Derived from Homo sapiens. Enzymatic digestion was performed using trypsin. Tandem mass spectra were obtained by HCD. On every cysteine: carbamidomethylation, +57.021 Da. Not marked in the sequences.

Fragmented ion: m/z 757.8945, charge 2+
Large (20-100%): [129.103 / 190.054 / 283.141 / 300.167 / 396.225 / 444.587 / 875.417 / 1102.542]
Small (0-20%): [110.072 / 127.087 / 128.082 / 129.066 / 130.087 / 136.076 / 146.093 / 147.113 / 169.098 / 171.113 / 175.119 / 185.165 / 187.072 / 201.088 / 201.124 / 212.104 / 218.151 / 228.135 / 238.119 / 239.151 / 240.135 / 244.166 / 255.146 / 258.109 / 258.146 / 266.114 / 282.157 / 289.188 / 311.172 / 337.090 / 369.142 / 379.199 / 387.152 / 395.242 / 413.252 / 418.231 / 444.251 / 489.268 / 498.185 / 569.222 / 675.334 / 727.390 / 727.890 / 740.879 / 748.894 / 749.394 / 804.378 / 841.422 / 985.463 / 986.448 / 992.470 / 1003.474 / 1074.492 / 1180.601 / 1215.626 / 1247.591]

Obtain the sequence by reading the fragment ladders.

The neutral mass is 1513.774 Da for the 2+ precursor at m/z 757.8945.

For the y series, read from the C-terminus and start from water plus a proton (19.018):
y1 147.113: +128.095 = K
y2 218.151: +71.038 = A
y3 289.188: +71.037 = A
y4 418.231: +129.043 = E
y5 489.268: +71.037 = A
y ion 675.334: +186.066 = a gap consistent with W, or A + D, or E + G
y ion 804.378: +129.044 = E
y ion 875.417: +71.039 = A
y ion 1003.474: +128.057 = Q
y ion 1102.542: +99.068 = V
y ion 1215.626: +113.084 = L/I
The gap from the last y ion to the whole peptide (MH+) is 299.16, which corresponds to a gap consistent with L/I + W

b series (read from the N-terminus; start 1.007, a proton):
b2 300.167: +299.160 = a gap consistent with L/I + W
b3 413.252: +113.085 = L/I

What the steps support is [299.160]LVQAE[186.066]AEAAK; they leave the rest open. L stands for leucine or isoleucine, which have the same mass.

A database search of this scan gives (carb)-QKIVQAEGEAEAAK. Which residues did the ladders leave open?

- (carb)-QK: calculated 299.159, observed 299.160
- GE: calculated 186.064, observed 186.066
The whole peptide comes to 1513.774 Da, against 1513.774 measured.

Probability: 98%
Peak assignments:
129.103	y1-H2O
130.087	y1-NH3
147.113	y1
187.072	int EG
201.088	int AE
201.124	y2-NH3
218.151	y2
228.135	int VQ
258.109	int AEG
282.157	b2-H2O
283.141	b2-NH3
289.188	y3
300.167	b2
387.152	int AEGE
395.242	b3-H2O
396.225	b3-NH3
413.252	b3
418.231	y4
489.268	y5
675.334	y7
748.894	prec-H2O^2
749.394	prec-H2O^2 13C
804.378	y8
875.417	y9
985.463	y10-H2O
986.448	y10-NH3
1003.474	y10
1102.542	y11
1215.626	y12